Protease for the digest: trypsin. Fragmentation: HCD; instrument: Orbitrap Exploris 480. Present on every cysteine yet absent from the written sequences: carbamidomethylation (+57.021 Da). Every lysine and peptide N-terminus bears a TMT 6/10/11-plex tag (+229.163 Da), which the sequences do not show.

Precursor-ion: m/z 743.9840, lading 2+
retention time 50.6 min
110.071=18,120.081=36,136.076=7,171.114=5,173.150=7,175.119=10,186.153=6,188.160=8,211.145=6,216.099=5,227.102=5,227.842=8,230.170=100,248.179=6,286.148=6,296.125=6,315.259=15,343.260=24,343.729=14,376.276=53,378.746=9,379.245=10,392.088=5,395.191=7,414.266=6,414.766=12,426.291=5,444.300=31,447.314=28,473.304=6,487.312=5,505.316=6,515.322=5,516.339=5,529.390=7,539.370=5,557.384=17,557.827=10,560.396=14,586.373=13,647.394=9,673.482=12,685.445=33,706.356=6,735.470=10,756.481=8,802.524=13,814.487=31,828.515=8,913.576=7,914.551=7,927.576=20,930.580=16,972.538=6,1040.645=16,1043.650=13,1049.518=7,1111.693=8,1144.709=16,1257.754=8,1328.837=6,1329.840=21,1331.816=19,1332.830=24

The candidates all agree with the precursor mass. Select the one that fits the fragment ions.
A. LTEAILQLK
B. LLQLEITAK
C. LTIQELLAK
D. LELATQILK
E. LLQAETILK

It's C: LTIQELLAK.

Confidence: firm, 99%
Assignments: [(230.170, "tag ion"), (315.259, "a1+"), (376.276, "y1+"), (426.291, "b2-H2O+"), (444.300, "b2+"), (447.314, "y2+"), (529.390, "a3+"), (539.370, "b3-H2O+"), (557.384, "b3+"), (560.396, "y3+"), (673.482, "y4+"), (685.445, "b4+"), (735.470, "parent-NH3++"), (802.524, "y5+"), (814.487, "b5+"), (927.576, "b6+"), (930.580, "y6+"), (1040.645, "b7+"), (1111.693, "b8+"), (1144.709, "y8+")]